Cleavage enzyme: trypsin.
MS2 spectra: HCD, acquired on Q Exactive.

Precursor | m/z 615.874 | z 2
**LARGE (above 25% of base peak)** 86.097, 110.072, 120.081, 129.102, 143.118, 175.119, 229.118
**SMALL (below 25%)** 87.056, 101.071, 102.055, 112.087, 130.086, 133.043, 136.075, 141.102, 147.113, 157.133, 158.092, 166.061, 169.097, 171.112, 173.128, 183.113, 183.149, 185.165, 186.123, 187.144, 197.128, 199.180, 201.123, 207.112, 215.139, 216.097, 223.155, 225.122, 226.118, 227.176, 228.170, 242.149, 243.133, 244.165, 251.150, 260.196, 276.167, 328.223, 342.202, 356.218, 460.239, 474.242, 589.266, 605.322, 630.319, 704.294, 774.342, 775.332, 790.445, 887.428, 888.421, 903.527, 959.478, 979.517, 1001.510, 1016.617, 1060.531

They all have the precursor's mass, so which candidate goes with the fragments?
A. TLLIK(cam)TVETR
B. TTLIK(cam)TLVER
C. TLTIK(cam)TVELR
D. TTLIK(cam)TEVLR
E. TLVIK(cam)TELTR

TLLIK(cam)TVETR, candidate A. Match counts for b and y ions: 8 for A, 1 for B, 3 for C, 1 for D and 4 for E.

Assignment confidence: 0.90
Ions assigned:
* 86.10 = imm(L/I)
* 102.06 = imm(E)
* 112.09 = imm(R-NH3)
* 158.09 = y1-NH3
* 175.12 = y1
* 187.14 = a2
* 197.13 = b2-H2O
* 215.14 = b2
* 276.17 = y2
* 328.22 = b3
* 605.32 = y5
* 790.45 = y6
* 903.53 = y7
* 1016.62 = y8